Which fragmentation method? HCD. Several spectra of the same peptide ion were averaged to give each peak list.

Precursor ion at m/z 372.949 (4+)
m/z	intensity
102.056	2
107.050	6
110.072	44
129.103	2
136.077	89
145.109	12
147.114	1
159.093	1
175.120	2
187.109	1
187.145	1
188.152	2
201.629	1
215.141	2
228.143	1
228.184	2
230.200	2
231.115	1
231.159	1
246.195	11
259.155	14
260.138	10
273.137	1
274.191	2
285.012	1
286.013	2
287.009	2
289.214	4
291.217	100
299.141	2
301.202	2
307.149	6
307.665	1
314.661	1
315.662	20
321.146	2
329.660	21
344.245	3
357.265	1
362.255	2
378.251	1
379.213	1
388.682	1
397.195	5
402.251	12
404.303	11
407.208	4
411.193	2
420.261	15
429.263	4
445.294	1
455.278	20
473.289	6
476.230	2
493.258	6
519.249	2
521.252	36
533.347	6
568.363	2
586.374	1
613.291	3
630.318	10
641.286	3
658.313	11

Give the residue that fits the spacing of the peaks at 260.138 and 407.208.
For a gap of 147.070, the match is phenylalanine (F), with residue mass 147.068.

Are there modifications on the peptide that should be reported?
Yes, record an iTRAQ 4-plex tag on the N-terminus and an iTRAQ 4-plex tag on K9.

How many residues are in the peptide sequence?
9 residues.

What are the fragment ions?
291.217 (y(1) +K[iTRAQ4plex]) | 404.303 (y(2) +L) | 260.138 (b(1) +[iTRAQ4plex]-D) | 407.208 (b(2) +F) | 521.252 (b(3) +N) | 658.313 (b(4) +H) | 329.660 (b(4)^2+) | 411.193 (b(5)^2+ +Y) | 274.191 (y(1)-NH3) | 641.286 (b(4)-NH3) | 321.146 (b(4)-NH3^2+) | 379.213 (a(2)) | 493.258 (a(3)) | 630.318 (a(4)) | 187.145 (internal-TL-CO) | 215.141 (internal-TL) | 110.072 (immonium H) | 136.077 (immonium Y) | 145.109 (cleaved tag)

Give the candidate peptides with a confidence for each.
[iTRAQ4plex]-DFNHYYTLK[iTRAQ4plex] (99%)

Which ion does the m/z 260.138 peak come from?
Assignment for m/z 260.138: b(1), i.e. the first residue (D), charge 1+.

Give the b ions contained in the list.
b1, b2, b3, b4 and b5.

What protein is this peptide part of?
Merozoite surface protein 1 (MSP1, Q8I0U8), residues 584 to 592.

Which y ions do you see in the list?
y1 and y2.